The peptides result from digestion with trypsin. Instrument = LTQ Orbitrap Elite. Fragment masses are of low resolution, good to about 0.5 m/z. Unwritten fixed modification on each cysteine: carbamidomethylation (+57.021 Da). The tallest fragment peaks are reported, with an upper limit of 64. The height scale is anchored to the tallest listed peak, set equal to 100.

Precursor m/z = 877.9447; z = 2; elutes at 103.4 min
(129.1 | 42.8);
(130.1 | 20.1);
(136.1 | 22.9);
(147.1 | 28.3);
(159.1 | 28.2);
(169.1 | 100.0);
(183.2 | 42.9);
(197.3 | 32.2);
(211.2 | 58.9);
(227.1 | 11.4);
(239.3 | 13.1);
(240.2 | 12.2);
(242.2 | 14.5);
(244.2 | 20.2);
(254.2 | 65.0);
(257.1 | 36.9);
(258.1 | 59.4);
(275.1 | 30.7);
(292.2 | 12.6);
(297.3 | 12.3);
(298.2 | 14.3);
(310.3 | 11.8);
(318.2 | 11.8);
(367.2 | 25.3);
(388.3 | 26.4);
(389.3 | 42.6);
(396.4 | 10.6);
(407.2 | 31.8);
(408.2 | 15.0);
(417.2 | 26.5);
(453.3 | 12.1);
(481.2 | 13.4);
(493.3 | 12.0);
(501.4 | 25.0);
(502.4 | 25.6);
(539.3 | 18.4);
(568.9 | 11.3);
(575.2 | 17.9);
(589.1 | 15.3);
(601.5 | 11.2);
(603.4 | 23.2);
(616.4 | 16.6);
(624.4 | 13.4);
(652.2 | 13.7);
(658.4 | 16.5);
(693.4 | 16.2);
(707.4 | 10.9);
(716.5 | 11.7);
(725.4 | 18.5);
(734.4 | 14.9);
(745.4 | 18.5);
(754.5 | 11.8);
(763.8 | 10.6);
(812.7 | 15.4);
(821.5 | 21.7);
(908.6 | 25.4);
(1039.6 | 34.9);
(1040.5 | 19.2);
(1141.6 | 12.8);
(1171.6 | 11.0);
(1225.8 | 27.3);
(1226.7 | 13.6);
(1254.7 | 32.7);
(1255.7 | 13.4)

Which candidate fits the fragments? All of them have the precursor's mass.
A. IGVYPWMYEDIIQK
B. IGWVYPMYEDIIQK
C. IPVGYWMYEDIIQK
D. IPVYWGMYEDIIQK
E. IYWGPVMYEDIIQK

IPVGYWMYEDIIQK, labeled C.

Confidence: near certain
Assignments:
| m/z | ion |
|---|---|
| 129.1 | y1-H2O |
| 136.1 | imm. Y |
| 147.1 | y1 |
| 159.1 | imm. W |
| 183.2 | a2 |
| 211.2 | b2 |
| 257.1 | y2-H2O |
| 258.1 | y2-NH3 |
| 275.1 | y2 |
| 292.2 | b3-H2O |
| 310.3 | b3 |
| 367.2 | b4 |
| 388.3 | y3 |
| 501.4 | y4 |
| 502.4 | a5 |
| 616.4 | y5 |
| 716.5 | b6 |
| 745.4 | y6 |
| 821.5 | y13(2+) |
| 908.6 | y7 |
| 1039.6 | y8 |
| 1040.5 | y8 M+1 |
| 1225.8 | y9 |
| 1226.7 | y9 M+1 |
| 1254.7 | b10 |
| 1255.7 | b10 M+1 |